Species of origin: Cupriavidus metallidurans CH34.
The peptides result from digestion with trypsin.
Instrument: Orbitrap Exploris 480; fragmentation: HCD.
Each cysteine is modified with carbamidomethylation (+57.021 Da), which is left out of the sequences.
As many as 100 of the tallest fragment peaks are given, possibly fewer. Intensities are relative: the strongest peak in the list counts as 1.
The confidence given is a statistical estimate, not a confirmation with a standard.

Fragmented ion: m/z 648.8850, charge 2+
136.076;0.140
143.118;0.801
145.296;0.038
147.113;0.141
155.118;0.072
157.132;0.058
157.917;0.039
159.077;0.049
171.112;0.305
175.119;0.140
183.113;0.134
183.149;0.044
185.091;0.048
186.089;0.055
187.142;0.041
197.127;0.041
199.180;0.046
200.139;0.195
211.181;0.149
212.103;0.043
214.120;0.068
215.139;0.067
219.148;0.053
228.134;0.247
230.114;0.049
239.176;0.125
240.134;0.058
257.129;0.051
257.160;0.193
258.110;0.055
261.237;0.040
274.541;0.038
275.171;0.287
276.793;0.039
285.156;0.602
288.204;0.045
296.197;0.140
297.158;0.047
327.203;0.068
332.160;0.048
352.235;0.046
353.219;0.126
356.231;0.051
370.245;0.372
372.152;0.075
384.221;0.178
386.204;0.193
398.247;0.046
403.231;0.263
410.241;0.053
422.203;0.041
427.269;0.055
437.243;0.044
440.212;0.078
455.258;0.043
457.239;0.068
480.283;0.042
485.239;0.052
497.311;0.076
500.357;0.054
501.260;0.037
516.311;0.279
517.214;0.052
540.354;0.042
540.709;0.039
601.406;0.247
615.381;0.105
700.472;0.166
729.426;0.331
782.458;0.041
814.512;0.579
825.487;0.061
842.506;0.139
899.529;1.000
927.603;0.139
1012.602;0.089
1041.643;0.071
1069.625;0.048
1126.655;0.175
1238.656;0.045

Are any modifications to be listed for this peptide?
The answer is no.

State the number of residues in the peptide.
It has 14 residues.

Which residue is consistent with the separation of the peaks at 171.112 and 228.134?
A gap of 57.022 fits glycine (G), residue mass 57.021.

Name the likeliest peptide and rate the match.
GLGGIGLNVIQGAK 99%

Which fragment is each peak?
143.118 = a2+, 147.113 = y1+, 171.112 = b2+, 186.089 = int QG, 200.139 = a3+, 214.120 = int NV, 228.134 = b3+, 257.160 = y3-H2O+, 275.171 = y3+, 285.156 = b4+, 327.203 = int LNV, 384.221 = int GLNV, 386.204 = y4-NH3+, 403.231 = y4+, 437.243 = b6-H2O+, 455.258 = b6+, 516.311 = y5+, 615.381 = y6+, 729.426 = y7+, 825.487 = y8-NH3+, 842.506 = y8+, 899.529 = y9+, 1012.602 = y10+, 1069.625 = y11+, 1126.655 = y12+

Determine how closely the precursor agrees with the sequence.
The computed m/z is 648.8853; the error is therefore -0.5 ppm.